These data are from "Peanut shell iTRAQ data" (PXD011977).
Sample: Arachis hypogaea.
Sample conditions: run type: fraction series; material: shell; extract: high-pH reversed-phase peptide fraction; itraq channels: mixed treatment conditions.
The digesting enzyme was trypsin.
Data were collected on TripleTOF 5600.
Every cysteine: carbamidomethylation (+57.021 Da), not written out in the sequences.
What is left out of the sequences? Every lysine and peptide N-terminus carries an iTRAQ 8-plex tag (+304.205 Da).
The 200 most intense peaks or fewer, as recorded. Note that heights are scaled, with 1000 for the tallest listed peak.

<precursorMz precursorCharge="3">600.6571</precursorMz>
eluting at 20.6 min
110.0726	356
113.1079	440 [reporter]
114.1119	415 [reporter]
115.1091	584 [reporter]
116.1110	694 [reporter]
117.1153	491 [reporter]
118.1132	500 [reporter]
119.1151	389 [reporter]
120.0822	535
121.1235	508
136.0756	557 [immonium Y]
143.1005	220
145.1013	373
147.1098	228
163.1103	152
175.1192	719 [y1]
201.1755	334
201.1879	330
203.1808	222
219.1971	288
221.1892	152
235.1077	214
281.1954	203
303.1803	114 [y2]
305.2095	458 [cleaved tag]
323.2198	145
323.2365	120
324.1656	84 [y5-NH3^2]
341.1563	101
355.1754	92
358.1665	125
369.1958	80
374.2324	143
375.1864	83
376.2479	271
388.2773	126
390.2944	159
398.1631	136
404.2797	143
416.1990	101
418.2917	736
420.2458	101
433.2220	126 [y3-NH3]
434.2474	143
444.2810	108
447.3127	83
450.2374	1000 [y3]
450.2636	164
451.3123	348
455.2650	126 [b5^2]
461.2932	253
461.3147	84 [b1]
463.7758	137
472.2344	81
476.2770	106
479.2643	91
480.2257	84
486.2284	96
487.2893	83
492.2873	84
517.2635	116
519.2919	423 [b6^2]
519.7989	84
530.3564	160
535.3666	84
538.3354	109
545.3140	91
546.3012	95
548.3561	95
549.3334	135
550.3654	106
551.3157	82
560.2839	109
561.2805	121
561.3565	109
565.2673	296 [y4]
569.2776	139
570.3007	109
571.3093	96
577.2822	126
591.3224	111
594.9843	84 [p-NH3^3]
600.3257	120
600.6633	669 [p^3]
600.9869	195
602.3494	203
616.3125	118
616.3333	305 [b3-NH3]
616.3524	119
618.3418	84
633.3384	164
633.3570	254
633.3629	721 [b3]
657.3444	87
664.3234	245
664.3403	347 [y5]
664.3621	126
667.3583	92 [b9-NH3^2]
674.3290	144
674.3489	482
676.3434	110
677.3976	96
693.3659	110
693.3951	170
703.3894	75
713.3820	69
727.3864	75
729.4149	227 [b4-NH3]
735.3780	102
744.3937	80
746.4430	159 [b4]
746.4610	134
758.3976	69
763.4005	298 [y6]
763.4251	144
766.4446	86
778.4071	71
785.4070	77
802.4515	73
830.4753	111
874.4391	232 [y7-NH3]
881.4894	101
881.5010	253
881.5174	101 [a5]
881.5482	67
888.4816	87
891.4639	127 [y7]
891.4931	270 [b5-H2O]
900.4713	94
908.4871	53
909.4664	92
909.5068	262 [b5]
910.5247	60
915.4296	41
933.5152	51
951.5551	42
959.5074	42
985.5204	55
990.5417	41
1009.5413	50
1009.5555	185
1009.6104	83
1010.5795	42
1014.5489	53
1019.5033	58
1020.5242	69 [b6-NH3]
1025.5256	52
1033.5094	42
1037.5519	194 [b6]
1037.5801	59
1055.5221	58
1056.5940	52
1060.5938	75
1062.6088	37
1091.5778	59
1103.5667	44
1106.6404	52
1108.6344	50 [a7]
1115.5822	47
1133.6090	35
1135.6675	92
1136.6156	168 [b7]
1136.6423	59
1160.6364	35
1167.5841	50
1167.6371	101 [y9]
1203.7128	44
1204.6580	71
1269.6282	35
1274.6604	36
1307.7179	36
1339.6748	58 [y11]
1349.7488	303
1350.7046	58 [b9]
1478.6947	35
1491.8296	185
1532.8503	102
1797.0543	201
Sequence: RGDLYQVVDFQR
ID confidence: 0.99
Calculated monoisotopic mass: 1798.9633 Da
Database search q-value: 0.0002
Protein: CN hydrolase domain-containing protein (Ahy_B10g105925, A0A444X977)
Species: Arachis hypogaea
Precursor neutral mass: 1798.949 Da
Residues whose order the peaks leave open: G2-D3